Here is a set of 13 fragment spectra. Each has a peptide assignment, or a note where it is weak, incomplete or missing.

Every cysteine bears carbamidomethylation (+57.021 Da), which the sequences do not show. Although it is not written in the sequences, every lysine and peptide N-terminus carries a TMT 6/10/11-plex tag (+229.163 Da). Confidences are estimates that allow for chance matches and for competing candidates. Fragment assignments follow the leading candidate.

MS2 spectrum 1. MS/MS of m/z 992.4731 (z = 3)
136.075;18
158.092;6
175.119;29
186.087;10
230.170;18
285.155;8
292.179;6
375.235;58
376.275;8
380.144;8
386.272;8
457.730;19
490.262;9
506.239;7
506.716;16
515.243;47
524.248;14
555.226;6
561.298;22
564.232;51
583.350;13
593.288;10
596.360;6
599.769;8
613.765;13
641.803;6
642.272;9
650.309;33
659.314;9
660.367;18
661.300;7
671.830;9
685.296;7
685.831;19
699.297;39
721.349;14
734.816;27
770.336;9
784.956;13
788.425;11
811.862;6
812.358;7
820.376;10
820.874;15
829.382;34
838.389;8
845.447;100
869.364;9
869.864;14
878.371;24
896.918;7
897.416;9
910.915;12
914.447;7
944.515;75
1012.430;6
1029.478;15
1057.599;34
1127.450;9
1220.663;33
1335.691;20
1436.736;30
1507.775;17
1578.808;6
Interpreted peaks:
136.08 imm(Y)
158.09 y1-17
175.12 y1
186.09 int. NA
230.17 cleaved tag
285.16 int. VGQ
292.18 b3-98^2+
375.24 y3
380.14 int. TDY
386.27 b1
457.73 b6-98^2+
490.26 y4
506.72 b6^2+
515.24 b7-98^2+
555.23 b7-18^2+
561.30 y5
564.23 b7^2+
583.35 b3-98
593.29 b9-98^2+
613.77 b8^2+
642.27 b9^2+
650.31 b10-98^2+
660.37 y6
685.83 b11-98^2+
699.30 b10^2+
721.35 b12-98^2+
734.82 b11^2+
770.34 b12^2+
788.43 y7
829.38 b14-98^2+
845.45 y8
869.36 b14-18^2+
869.86 b14-17^2+
878.37 b14^2+
910.92 b15-98^2+
914.45 b6-98
944.52 y9
1012.43 b6
1029.48 b7-98
1057.60 y10
1127.45 b7
1220.66 y11
1335.69 y12
1436.74 y13
1507.78 y14
1578.81 y15
Best candidate: RQS(ph)SEDDVGNAATDYLVGQVADSLR
Assignment confidence: 95%

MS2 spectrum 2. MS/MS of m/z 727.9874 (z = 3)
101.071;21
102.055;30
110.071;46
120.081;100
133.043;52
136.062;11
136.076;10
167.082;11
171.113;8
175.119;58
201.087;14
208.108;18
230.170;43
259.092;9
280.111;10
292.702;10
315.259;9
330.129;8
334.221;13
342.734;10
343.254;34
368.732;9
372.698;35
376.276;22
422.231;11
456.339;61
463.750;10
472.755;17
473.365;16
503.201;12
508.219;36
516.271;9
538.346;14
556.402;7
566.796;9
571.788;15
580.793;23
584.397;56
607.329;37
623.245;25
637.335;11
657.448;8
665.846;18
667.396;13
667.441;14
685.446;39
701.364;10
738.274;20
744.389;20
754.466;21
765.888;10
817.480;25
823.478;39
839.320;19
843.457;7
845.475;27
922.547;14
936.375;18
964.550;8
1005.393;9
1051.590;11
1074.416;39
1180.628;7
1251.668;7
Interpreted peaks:
101.07 imm(Q)
120.08 imm(F)
133.04 imm(C(cam))
175.12 y1
230.17 cleaved tag
315.26 a1
343.25 b1
456.34 b2
503.20 y9-98^2+
508.22 y4
556.40 a3
584.40 b3
623.25 y5
657.45 a4
667.44 b4-18
685.45 b4
738.27 y6
817.48 a5
839.32 y7
845.48 b5
936.38 y8
1005.39 y9-98
Best candidate: LLQTCFSS(ph)PTDDSMDR
Assignment confidence: 95%

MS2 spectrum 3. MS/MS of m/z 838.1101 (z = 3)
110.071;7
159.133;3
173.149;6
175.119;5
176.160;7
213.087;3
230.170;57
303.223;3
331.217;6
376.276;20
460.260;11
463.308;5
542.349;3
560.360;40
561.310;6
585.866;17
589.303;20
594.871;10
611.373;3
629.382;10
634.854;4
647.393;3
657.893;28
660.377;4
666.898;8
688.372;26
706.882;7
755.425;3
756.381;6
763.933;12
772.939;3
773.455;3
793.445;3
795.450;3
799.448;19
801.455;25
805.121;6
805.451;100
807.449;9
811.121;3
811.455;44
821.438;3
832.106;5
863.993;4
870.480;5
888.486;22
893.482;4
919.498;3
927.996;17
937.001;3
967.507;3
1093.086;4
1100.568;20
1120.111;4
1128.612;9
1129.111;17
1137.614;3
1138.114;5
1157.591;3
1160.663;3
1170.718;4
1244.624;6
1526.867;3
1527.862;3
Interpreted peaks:
213.09 int. PD
230.17 cleaved tag
303.22 a1
331.22 b1
376.28 y1
460.26 b2
463.31 y2
542.35 y3-18
560.36 y3
561.31 a3
585.87 y7-98^2+
589.30 b3
629.38 y4-98
634.85 y7^2+
657.89 y9-98^2+
660.38 a4
688.37 b4
706.88 y9^2+
763.93 y11-98^2+
773.46 a5
801.46 b5
805.45 p-98^3+
807.45 y12-98^2+
832.11 p-18^3+
863.99 y13-98^2+
870.48 b6-18
888.49 b6
893.48 b13^2+
928.00 b14-98^2+
1100.57 b8
1157.59 b9
1170.72 y7-98
1244.62 b10
1526.87 y11-98
1527.86 y11-98 M+1
Best candidate: TEEVLSPDGSPSKS(ph)PSK
Assignment confidence: 75%
Other contenders: TEEVLSPDGSPS(ph)KSPSK, probability 20%

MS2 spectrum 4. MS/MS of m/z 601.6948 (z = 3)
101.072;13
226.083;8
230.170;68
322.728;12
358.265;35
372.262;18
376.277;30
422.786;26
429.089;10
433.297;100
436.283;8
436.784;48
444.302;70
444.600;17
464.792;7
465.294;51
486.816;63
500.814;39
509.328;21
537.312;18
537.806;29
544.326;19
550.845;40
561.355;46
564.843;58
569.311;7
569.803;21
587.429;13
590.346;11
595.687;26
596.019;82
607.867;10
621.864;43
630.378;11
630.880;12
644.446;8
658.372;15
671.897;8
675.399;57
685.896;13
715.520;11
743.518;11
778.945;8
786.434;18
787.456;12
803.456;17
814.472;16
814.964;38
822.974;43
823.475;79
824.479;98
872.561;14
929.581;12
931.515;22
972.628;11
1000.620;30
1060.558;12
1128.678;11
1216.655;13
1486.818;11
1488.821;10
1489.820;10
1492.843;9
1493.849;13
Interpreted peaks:
101.07 imm(Q)
230.17 cleaved tag
322.73 b2^2+
358.27 y1-18
372.26 b3^2+
376.28 y1
433.30 y2
436.78 b4^2+
465.29 b5^2+
500.81 b6^2+
544.33 y3-17
561.36 y3
564.84 b7^2+
587.43 b1
595.69 p-18^3+
596.02 p-17^3+
621.86 b8^2+
644.45 b2
658.37 y4-17
675.40 y4
685.90 b9^2+
715.52 a3
743.52 b3
786.43 y5-17
803.46 y5
872.56 b4
929.58 b5
931.52 y7
972.63 a6
1000.62 b6
1060.56 y8
1128.68 b7
1216.66 y10
Best candidate: KGVEGAQNQGK
Assignment confidence: 99%

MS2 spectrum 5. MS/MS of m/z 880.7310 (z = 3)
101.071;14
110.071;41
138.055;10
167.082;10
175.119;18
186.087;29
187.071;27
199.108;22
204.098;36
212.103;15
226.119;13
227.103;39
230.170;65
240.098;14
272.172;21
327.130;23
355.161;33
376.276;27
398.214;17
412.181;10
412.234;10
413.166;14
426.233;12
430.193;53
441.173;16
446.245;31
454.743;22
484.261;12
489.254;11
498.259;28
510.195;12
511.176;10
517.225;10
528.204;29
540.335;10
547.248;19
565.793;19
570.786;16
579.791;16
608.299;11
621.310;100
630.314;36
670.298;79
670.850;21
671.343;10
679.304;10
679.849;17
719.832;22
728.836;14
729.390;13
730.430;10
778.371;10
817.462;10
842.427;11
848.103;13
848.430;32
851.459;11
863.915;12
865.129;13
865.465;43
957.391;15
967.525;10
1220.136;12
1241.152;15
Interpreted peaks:
101.07 imm(Q)
110.07 imm(H)
186.09 y2-18
187.07 y2-17
204.10 y2
230.17 cleaved tag
327.13 int. PND
355.16 int. PEQ
412.18 y4-18
413.17 y4-17
426.23 b6-98^2+
430.19 y4
441.17 int. PNDN
454.74 b7-98^2+
498.26 b8-98^2+
517.23 y5
528.20 int. PNDNS
540.34 b3-98
547.25 b8^2+
579.79 b9-98^2+
630.31 b10-98^2+
670.30 b10-18^2+
679.30 b10^2+
679.85 b11-98^2+
719.83 b11-18^2+
728.84 b11^2+
778.37 b12^2+
851.46 b6-98
957.39 y9
Best candidate: QLS(ph)SSHGSYTVVQPNDNSPEQG
Assignment confidence: 65%
Other contenders: QLSS(ph)SHGSYTVVQPNDNSPEQG, probability 15%; QLSSS(ph)HGSYTVVQPNDNSPEQG, probability 15%

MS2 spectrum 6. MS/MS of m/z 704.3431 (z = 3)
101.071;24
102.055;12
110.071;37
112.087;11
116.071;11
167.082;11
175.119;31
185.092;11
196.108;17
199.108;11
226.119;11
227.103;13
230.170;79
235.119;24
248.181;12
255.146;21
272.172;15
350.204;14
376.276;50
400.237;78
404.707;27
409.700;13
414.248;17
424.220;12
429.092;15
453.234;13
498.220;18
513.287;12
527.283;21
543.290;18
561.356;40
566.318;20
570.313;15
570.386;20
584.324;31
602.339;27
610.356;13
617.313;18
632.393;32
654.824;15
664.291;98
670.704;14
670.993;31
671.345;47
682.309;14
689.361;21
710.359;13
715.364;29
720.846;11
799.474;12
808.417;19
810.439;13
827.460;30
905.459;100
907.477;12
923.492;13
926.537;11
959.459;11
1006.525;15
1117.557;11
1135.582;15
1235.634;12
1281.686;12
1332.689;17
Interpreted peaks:
101.07 imm(Q)
102.06 imm(E)
110.07 imm(H)
112.09 imm(R-17)
167.08 int. PS-18
175.12 y1
185.09 int. PS
199.11 int. PT
230.17 cleaved tag
235.12 int. PH
255.15 y2-17
272.17 y2
400.24 b2-98
404.71 y7^2+
414.25 y4
424.22 int. PPTQ
453.23 y8^2+
498.22 b2
543.29 y5
584.32 b4-98
664.29 b4-18
671.35 y6
682.31 b4
715.36 y13^2+
720.85 b11^2+
808.42 y7
905.46 y8
959.46 b7-18
1006.53 y9
1117.56 y10-17
1235.63 y11
1332.69 y12
Best candidate: TS(ph)PSPPTQTPHQEAAPR
Assignment confidence: 90%
Other contenders: T(ph)SPSPPTQTPHQEAAPR, probability 10%

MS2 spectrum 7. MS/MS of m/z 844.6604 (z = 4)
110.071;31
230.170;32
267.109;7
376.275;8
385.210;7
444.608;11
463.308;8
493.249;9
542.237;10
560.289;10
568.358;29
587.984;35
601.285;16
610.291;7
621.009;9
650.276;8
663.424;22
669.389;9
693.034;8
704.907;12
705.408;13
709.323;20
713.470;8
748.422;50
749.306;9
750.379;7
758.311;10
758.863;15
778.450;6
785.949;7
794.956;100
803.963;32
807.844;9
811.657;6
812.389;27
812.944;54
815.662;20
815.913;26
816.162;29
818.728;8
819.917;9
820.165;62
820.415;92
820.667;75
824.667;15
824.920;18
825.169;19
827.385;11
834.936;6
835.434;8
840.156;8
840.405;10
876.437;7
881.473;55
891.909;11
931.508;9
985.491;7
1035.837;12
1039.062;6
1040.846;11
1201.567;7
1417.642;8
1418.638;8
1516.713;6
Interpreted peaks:
110.07 imm(H)
230.17 cleaved tag
267.11 int. HE
376.28 y1
385.21 b5-98^2+
463.31 y2
493.25 b7-98^2+
542.24 b7^2+
568.36 y6^2+
587.98 y12^3+
601.29 b9-98^2+
621.01 y13^3+
650.28 b9^2+
663.42 y4
669.39 y8^2+
693.03 y15^3+
704.91 y9^2+
705.41 y9^2+ M+1
709.32 b11-98^2+
748.42 y10^2+
749.31 b11-18^2+
758.31 b11^2+
758.86 b12-98^2+
778.45 y5
807.84 b12^2+
812.94 y11^2+
820.17 p-98^4+
820.42 p-98^4+ M+1
820.67 p-98^4+ M+2
827.39 b13-98^2+
840.16 p-18^4+
840.41 p-17^4+
881.47 y12^2+
891.91 b14-98^2+
985.49 b7-98
1201.57 b9-98
1417.64 b11-98
1418.64 b11-98 M+1
1516.71 b12-98
Best candidate: QRGS(ph)ETDTDSEVHESASDKDSLSK
Assignment confidence: 95%
Other contenders: QRGSET(ph)DTDSEVHESASDKDSLSK, probability 5%

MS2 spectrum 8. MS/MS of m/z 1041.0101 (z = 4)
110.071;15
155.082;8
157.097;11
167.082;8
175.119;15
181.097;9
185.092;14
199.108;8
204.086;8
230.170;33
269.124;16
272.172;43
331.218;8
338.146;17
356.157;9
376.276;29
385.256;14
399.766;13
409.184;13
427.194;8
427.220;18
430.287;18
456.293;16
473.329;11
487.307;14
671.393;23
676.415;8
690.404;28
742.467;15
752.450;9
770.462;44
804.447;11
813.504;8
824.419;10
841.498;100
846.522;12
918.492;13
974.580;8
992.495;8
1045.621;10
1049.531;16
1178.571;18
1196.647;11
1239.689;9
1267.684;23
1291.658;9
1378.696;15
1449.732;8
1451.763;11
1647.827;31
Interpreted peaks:
110.07 imm(H)
155.08 int. GP
157.10 int. VG
167.08 int. PS-18
175.12 y1
181.10 int. PT-18
185.09 int. PS
199.11 int. PT
230.17 cleaved tag
269.12 int. PGN
272.17 y2
331.22 b1
356.16 int. PGNS
385.26 y3
427.19 int. PGNSA
427.22 int. PTLD
430.29 b2
456.29 y4
487.31 b3
671.39 b5
690.40 y6
742.47 a6
752.45 b6-18
770.46 b6
804.45 y7
813.50 a7
824.42 y15^2+
841.50 b7
918.49 y8
1049.53 y9
1178.57 y10
1196.65 b11
1239.69 a12
1267.68 b12
1291.66 y11
1378.70 y12
1449.73 y13
1451.76 b14
1647.83 y15
Best candidate: TVGPSVAPGNSAPSPSSPTS(ph)PTLDPTASLEMNNPHAIPR
Assignment confidence: 35%
Other contenders: TVGPSVAPGNSAPSPSS(ph)PTSPTLDPTASLEMNNPHAIPR, probability 35%; TVGPSVAPGNSAPSPS(ph)SPTSPTLDPTASLEMNNPHAIPR, probability 10%; TVGPSVAPGNSAPS(ph)PSSPTSPTLDPTASLEMNNPHAIPR, probability 5%

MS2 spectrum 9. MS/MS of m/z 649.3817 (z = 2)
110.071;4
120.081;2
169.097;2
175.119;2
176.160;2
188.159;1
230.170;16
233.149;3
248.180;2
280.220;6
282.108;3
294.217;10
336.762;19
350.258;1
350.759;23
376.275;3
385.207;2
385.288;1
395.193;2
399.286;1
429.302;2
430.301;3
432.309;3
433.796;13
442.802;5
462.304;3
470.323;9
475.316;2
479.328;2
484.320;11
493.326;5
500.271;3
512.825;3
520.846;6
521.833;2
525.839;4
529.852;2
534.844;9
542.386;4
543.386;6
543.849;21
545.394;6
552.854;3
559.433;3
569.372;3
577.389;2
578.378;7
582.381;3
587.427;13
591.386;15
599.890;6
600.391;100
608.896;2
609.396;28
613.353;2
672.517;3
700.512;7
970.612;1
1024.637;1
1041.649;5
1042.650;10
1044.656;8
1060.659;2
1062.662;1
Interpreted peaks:
230.17 cleaved tag
233.15 y2
433.80 b4-98^2+
484.32 b5-98^2+
500.27 y5-98
534.84 b6-98^2+
559.43 a1
587.43 b1
600.39 p-98^2+
613.35 y6-98
672.52 a2
700.51 b2
Best candidate: KLPS(ph)TTL
Assignment confidence: 55%
Other contenders: KLPST(ph)TL, probability 40%

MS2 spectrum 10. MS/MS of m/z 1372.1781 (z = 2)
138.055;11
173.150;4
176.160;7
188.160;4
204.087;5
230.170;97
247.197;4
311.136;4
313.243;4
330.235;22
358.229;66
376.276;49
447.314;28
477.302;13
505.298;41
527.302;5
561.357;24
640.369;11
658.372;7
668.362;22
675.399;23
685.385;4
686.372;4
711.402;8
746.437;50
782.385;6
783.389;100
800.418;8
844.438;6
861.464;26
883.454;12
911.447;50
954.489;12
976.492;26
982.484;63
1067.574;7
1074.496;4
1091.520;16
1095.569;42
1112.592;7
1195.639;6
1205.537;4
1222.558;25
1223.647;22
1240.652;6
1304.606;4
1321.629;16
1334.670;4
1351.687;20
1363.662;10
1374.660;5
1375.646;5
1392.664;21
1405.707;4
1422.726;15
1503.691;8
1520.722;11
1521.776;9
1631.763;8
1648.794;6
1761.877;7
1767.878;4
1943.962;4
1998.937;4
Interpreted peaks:
230.17 cleaved tag
330.24 a1
358.23 b1
376.28 y1
447.31 y2
477.30 a2
505.30 b2
561.36 y3
640.37 a3
658.37 y4-17
668.36 b3
675.40 y4
746.44 y5
783.39 b4
844.44 y6-17
861.46 y6
883.45 a5
911.45 b5
954.49 a6
976.49 y7
982.48 b6
1067.57 a7
1074.50 y8-17
1091.52 y8
1095.57 b7
1205.54 y9-17
1222.56 y9
1304.61 y10-17
1321.63 y10
1334.67 b9-17
1351.69 b9
1363.66 p-17^2+
1374.66 y11-18
1375.65 y11-17
1392.66 y11
1405.71 b10-17
1422.73 b10
1503.69 y12-17
1520.72 y12
1631.76 y13-17
1648.79 y13
1761.88 y14
Best candidate: QFYDQALQQAVMDDDANNAK
Assignment confidence: 99%

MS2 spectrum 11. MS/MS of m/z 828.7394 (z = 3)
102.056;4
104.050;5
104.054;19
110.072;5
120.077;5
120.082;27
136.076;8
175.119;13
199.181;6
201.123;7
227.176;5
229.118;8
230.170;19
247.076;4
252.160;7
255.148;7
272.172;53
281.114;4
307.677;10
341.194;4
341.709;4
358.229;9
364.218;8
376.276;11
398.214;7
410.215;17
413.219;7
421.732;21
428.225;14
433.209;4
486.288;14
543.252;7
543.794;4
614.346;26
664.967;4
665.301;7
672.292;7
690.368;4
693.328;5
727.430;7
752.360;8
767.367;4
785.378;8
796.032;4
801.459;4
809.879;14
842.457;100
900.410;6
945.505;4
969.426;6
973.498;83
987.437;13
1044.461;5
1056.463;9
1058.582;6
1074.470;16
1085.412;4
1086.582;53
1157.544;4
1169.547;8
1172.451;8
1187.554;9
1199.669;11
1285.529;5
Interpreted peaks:
102.06 imm(E)
104.05 imm(M)
175.12 y1
199.18 int. LI-28
201.12 int. LS
227.18 int. LI
229.12 int. LD
230.17 cleaved tag
247.08 int. DM
255.15 y2-17
272.17 y2
341.19 y3-98
358.23 b1
428.23 y4-98
486.29 b2
543.25 y5-98
614.35 b3
672.29 y6-98
727.43 b4
785.38 y7-98
842.46 b5
900.41 y8-98
945.51 a6
973.50 b6
987.44 y9-98
1058.58 a7
1074.47 y10-98
1085.41 y9
1086.58 b7
1172.45 y10
1187.55 y11-98
1199.67 b8
1285.53 y11
Best candidate: QQQLDMLILSSDLEDSS(ph)PR
Assignment confidence: 95%

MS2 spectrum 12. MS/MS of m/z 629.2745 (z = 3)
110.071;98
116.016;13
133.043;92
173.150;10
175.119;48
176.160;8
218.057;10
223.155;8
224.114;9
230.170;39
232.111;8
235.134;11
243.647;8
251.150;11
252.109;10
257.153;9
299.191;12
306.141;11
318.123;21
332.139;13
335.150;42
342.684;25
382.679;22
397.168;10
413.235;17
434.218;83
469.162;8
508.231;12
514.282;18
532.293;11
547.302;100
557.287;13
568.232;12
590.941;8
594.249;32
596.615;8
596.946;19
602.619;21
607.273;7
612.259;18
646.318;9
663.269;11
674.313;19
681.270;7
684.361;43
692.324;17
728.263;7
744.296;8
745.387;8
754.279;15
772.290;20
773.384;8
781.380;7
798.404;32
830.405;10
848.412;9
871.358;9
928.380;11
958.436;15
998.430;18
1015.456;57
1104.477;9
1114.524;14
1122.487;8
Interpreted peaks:
110.07 imm(H)
133.04 imm(C(cam))
175.12 y1
223.16 int. HL-28
224.11 int. NH-28
230.17 cleaved tag
251.15 int. HL
252.11 int. NH
318.12 y2-17
335.15 y2
342.68 y5^2+
397.17 b1
413.24 b2-98
434.22 y3
469.16 int. GCNH
508.23 y8^2+
514.28 b3-98
547.30 y4
594.25 b3-18
596.62 p-98^3+
612.26 b3
674.31 b4-98
684.36 y5
744.30 a4
754.28 b4-18
772.29 b4
773.38 b5-98
781.38 y6-17
798.40 y6
830.41 b6-98
871.36 b5
928.38 b6
958.44 y7
998.43 y8-17
1015.46 y8
1104.48 b8-98
1114.52 y9
Best candidate: S(ph)NTCVGCNHLVCR
Assignment confidence: 99%

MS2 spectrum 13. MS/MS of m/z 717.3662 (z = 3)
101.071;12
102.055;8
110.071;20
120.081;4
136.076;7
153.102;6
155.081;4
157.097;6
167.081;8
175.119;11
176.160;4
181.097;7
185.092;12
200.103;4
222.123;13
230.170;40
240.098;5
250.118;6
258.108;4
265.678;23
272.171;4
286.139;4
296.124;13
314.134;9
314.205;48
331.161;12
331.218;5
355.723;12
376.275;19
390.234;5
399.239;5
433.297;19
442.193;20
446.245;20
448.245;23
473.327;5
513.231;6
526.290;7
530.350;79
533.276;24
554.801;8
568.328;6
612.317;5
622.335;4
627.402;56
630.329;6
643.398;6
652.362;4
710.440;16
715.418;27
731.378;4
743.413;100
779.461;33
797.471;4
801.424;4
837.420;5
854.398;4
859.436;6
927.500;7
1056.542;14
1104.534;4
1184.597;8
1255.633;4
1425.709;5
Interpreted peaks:
101.07 imm(Q)
102.06 imm(E)
155.08 int. PG
157.10 int. SP-28
167.08 int. SP-18
185.09 int. SP
200.10 int. QA
230.17 cleaved tag
240.10 int. EQ-18
258.11 int. EQ
265.68 y3^2+
296.12 int. PSE-18
314.13 int. PSE
314.21 y4^2+
331.22 b1
355.72 y5-98^2+
376.28 y1
399.24 y6-98^2+
433.30 y2
442.19 int. PSEQ
446.25 b2
513.23 int. PSEQA
530.35 y3
533.28 b3
612.32 b4-18
627.40 y4
630.33 b4
710.44 y5-98
715.42 a5
743.41 b5
797.47 y6-98
927.50 b7
1056.54 b8
1184.60 b9
1255.63 b10
1425.71 b12-98
Best candidate: TDSPLPSEQAST(ph)PPGK
Assignment confidence: 98%

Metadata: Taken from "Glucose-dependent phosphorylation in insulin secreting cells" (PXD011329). The sample derives from Rattus norvegicus. Proteolysis: trypsin. The mass spectrometer used for acquisition was LTQ Orbitrap Elite.